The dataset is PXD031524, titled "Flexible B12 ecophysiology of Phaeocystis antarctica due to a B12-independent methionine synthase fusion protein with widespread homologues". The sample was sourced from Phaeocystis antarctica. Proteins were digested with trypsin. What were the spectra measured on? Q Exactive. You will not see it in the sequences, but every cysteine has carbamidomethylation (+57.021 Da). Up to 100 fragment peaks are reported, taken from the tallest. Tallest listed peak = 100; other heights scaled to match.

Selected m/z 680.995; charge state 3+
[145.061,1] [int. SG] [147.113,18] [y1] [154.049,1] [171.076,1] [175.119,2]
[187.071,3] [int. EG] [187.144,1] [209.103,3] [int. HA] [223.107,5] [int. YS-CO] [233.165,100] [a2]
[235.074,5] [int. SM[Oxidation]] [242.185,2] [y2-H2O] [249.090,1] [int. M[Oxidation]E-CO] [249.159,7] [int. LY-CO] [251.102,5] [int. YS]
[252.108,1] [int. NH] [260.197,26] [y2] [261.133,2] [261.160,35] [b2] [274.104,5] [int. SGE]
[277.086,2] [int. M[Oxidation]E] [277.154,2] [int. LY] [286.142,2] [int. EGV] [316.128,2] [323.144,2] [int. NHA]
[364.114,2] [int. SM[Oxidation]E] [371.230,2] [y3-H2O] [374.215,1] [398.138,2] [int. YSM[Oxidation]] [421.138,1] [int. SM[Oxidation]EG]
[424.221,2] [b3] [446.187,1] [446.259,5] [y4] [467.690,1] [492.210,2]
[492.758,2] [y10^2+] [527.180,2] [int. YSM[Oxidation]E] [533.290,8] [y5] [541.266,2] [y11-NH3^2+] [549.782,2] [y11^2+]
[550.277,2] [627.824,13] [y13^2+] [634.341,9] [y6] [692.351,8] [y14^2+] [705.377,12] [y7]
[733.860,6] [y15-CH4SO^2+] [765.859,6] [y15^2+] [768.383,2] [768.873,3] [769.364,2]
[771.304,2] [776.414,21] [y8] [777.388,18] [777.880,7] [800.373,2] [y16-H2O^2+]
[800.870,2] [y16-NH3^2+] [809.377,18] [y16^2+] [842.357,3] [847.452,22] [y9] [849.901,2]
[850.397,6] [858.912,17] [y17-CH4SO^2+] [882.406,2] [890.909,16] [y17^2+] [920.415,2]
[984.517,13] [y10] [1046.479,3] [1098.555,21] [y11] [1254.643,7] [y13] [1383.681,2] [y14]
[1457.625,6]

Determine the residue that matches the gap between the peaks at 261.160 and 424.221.
A gap of 163.061 fits tyrosine (Y), residue mass 163.063.

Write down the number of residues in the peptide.
19 residues long.

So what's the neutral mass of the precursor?
With 1.00728 as the proton mass, (m/z − 1.00728) × 3 = 2039.963 Da.

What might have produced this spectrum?
FLYSM[Oxidation]EGVNHAAATSGEIK (very strong, 99%)

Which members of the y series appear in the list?
y1, y2, y4, y5, y6, y7, y8, y9, y10, y11, y13, y14, y15, y16 and y17.